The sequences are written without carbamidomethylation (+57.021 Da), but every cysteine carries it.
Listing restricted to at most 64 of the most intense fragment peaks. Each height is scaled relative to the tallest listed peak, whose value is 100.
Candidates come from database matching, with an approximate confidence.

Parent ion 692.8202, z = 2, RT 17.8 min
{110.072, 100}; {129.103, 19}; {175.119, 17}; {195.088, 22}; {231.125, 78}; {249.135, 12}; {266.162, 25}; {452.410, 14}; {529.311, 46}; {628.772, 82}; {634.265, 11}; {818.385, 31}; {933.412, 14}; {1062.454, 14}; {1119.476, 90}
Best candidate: KHGEDCEPAVSR
Confidence: 0.99
Also possible: none in contention
Mods: only the fixed ones
Calculated monoisotopic mass: 1383.6201 Da
Explained intensity: 79%
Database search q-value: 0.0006
Source protein: Histidine-rich glycoprotein (hrg, A0A915VF08)
Taxon: Equus caballus
Neutral mass: 1383.626 Da
Identified fragments:
  110.072 imm. H
  175.119 y1+
  195.088 HG internal
  249.135 b2-NH3+
  266.162 b2+
  529.311 y5+
  628.772 y11++
  818.385 y7+
  933.412 y8+
  1062.454 y9+
  1119.476 y10+

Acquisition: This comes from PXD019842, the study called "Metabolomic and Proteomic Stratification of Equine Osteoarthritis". Taxonomy: Equus caballus. Conditions of this sample: material: synovial fluid; extract: ProteoMiner depleted. Protease: trypsin. Spectra were acquired on Q Exactive.